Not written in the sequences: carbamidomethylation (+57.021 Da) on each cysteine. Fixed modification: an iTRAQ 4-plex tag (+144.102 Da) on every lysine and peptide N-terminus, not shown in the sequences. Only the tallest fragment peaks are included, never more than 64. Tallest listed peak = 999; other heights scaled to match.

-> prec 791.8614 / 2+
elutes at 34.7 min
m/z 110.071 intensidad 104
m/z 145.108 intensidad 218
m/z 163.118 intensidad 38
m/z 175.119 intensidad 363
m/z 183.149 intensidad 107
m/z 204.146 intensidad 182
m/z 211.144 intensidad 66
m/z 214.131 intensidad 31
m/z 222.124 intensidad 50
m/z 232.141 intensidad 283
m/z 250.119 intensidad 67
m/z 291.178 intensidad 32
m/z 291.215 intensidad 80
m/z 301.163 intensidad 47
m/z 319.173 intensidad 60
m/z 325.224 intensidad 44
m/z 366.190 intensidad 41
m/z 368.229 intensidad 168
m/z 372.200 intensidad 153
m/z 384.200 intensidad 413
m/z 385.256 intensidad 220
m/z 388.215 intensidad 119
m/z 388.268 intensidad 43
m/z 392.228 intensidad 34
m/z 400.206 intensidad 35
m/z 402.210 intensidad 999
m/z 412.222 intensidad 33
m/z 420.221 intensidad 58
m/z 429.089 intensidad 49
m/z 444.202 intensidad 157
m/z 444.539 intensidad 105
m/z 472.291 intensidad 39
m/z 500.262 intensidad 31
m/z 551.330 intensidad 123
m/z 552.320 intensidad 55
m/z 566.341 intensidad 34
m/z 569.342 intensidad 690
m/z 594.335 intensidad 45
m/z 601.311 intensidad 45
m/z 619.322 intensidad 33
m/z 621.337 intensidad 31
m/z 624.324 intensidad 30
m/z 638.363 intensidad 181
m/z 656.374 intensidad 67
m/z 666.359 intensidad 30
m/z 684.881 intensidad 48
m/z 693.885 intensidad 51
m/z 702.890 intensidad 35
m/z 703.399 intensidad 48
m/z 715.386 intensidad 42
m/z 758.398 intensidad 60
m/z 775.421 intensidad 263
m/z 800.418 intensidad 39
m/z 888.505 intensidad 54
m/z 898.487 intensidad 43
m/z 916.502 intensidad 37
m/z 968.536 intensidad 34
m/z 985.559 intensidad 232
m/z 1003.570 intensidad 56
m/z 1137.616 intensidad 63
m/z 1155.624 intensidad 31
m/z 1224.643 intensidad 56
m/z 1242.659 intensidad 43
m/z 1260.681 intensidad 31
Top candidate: SST(ph)PLHS(ph)PSPIR
Chance of being right: 0.95
Modifications: phosphorylation on T3 and phosphorylation on S7
Formula: C59[13C]3H105N18[15N]O25P2
Monoisotopic mass: 1581.7075 Da
Mass error: +0.5 ppm
Cleavages seen: 6 of 11
Source protein: BAG family molecular chaperone regulator 3 (BAG3, O95817)
Order not shown by the fragments: T3-S7, P10-I11
Peak assignments: 175.12 -> y1; 385.26 -> y3; 472.29 -> y4; 569.34 -> y5; 232.14 -> b1; 319.17 -> b2; 368.23 -> y3-NH3; 551.33 -> y5-H2O; 552.32 -> y5-NH3; 638.36 -> y6-H3PO4; 775.42 -> y7-H3PO4; 388.22 -> y7-H3PO4^2+; 888.51 -> y8-H3PO4; 985.56 -> y9-H3PO4; 301.16 -> b2-H2O; 402.21 -> b3-H3PO4; 204.15 -> a1; 291.18 -> a2; 183.15 -> int(PL-CO); 211.14 -> int(PL); 110.07 -> Imm-H; 145.11 -> intact tag

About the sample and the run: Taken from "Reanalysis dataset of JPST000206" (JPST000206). The sample is from Homo sapiens. The sample: strain: HCT116; material: cells; extract: IMAC phosphopeptide enrichment; itraq mix: metastatic clone (116, 117) and non-metastatic parent clone (114, 115). The protein sample was treated with trypsin for digestion. MS instrument: LTQ Orbitrap Velos.